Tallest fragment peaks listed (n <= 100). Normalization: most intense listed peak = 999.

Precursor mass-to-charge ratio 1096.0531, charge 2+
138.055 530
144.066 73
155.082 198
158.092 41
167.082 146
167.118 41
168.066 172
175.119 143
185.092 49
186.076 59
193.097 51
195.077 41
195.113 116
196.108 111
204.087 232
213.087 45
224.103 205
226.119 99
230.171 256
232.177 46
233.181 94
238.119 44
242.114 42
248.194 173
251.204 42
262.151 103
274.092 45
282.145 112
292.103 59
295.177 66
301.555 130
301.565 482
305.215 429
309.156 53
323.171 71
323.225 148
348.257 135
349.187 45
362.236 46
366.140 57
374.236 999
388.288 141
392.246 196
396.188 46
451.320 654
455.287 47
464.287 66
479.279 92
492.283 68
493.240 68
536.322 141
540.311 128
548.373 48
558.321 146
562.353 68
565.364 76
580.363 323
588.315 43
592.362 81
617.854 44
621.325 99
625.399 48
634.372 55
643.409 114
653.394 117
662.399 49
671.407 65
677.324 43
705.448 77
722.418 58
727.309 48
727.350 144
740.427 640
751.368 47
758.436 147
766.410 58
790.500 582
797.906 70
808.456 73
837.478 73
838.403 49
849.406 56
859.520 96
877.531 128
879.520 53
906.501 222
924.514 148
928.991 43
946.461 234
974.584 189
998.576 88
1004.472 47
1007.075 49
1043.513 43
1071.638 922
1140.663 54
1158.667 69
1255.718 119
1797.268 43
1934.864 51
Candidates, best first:
1. (tmtpro)-SPS(ph)LS(ph)PSPPSPIEK(tmtpro) [low, 50%]
2. (tmtpro)-S(ph)PSLS(ph)PSPPSPIEK(tmtpro) [very low, 30%]
3. (tmtpro)-SPS(ph)LSPS(ph)PPSPIEK(tmtpro) [very low, 10%]
4. (tmtpro)-S(ph)PSLSPS(ph)PPSPIEK(tmtpro) [very low, 5%]
Species: Mus musculus | Precursor neutral mass: 2190.092 Da
Fragment ions (first sequence): 451.32 y1, 580.36 y2, 790.50 y4, 877.53 y5, 974.58 y6, 1071.64 y7, 536.32 y7++, 1158.67 y8, 1255.72 y9, 392.25 b1, 562.35 y2-H2O, 859.52 y5-H2O, 1140.66 y8-H2O, 558.32 b3-H3PO4, 671.41 b4-H3PO4, 751.37 b4-H2O, 838.40 b5-H3PO4, 282.15 int. PSP, 492.28 int. PPSPI, 621.33 int. PPSPIE, 305.22 cleaved tag

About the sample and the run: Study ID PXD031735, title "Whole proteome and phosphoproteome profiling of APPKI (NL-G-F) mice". The sample derives from Mus musculus. Conditions of this sample: material: brain. The digest was prepared with trypsin. The mass spectrometer used was Q Exactive HF, with HCD as the fragmentation method.